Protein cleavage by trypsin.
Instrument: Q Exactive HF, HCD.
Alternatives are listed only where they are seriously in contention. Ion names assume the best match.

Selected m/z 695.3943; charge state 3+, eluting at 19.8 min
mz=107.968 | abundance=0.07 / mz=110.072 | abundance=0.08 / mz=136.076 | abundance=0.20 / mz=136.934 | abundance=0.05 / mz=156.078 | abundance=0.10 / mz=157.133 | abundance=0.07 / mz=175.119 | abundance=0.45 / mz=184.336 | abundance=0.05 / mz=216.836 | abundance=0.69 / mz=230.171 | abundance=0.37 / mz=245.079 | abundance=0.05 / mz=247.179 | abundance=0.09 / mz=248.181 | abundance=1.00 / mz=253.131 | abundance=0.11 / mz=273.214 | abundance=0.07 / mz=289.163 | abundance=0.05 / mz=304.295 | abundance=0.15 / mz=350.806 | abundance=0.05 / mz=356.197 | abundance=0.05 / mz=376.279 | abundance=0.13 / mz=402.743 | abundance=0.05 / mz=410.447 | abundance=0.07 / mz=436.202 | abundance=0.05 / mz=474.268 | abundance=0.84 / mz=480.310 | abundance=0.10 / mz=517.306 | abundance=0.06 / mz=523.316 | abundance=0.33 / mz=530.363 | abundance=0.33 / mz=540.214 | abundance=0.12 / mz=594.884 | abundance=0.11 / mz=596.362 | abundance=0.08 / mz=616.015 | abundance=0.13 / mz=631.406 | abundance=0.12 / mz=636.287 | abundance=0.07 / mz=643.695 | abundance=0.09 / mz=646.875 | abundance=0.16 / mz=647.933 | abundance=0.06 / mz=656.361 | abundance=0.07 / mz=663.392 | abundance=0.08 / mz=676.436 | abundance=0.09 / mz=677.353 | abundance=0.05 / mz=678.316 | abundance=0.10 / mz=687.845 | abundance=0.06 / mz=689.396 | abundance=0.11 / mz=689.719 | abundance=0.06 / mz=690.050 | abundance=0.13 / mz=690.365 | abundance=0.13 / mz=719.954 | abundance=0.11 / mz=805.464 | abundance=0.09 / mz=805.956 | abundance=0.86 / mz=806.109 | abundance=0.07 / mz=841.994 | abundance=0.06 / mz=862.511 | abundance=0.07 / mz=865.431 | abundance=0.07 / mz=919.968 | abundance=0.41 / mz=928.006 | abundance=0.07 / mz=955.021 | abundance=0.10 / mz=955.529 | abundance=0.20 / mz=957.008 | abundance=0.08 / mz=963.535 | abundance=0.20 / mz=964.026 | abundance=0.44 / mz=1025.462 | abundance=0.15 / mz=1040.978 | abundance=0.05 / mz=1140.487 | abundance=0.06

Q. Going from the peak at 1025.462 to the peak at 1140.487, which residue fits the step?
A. The two peaks differ by 115.025; this matches aspartate (D), residue mass 115.027.

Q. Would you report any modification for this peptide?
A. Yes - a TMT 6/10/11-plex tag on the N-terminus, a TMT 6/10/11-plex tag on K1 and a TMT 6/10/11-plex tag on K2.

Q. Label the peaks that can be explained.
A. 175.119 y(1), 474.268 y(4), 1025.462 y(9), 1140.487 y(10), 530.363 b(3)++, 594.884 b(4)++, 805.956 b(8)++, 862.511 b(9)++, 955.529 b(11)++, 689.396 precursor-H2O+++, 689.719 precursor-NH3+++, 136.076 immonium Y, 230.171 cleaved tag, 690.050 precursor-NH3+++ 13C

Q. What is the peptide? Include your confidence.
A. [+229.1629]-K[+229.1629]K[+229.1629]DEGSYDLGER [probable, 95%]

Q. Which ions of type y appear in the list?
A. y1, y4, y9 and y10.

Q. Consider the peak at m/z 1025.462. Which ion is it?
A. m/z 1025.462 corresponds to y(9), i.e. the last 9 residues (EGSYDLGER), charge 1+.

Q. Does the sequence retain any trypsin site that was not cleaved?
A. The enzyme failed to cut after K1 and K2, giving a count of 2.

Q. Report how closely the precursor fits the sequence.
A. Calculated m/z: 695.3912; error: +4.4 ppm.